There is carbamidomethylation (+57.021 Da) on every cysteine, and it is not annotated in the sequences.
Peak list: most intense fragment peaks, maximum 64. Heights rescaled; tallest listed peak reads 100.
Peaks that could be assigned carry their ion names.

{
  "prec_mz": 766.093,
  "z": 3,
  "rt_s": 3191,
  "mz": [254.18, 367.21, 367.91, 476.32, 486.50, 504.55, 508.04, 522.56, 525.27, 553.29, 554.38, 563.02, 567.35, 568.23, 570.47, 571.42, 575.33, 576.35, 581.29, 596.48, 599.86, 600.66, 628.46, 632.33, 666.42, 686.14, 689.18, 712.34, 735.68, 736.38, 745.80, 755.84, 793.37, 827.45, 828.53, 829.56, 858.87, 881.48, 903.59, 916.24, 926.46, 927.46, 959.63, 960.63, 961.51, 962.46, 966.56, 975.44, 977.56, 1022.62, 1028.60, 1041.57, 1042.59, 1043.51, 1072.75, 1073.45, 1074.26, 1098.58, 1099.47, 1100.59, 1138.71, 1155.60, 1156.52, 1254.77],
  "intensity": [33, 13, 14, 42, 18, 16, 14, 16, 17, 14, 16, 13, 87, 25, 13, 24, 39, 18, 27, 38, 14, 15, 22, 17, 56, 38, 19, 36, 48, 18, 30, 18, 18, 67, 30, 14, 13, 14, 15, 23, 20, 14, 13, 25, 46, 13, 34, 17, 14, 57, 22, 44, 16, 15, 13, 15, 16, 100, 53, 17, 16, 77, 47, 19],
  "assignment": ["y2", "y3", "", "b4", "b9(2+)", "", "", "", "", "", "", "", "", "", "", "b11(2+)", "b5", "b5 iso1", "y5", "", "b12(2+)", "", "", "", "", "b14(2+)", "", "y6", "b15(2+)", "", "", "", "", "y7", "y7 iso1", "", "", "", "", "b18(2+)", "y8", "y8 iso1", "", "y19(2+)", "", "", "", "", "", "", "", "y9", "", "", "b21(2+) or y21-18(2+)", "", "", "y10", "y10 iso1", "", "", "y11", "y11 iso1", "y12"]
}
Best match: K[+6.0201]QNVVPTVVAVGGDVDMDVLTK[+6.0201] [99%]
PTMs: a heavy SILAC label on K1 and a heavy SILAC label on K22 | Theoretical neutral mass: 2295.2547 Da | Backbone bonds with an ion: 15 of 21 | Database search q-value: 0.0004 | Source protein: Collagen alpha-2(VI) chain (Col6a2, Q02788) | Stretches of unproven order: K1-N3, P6-V9, T21-K22

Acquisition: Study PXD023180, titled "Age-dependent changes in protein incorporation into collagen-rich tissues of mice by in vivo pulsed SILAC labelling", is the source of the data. Species: Mus musculus. Recorded for this sample: treatment: pulsed SILAC heavy lysine diet. The digest was prepared with trypsin. The fragmentation method was CID. Fragments were measured at unit resolution, so match them within 0.5 m/z.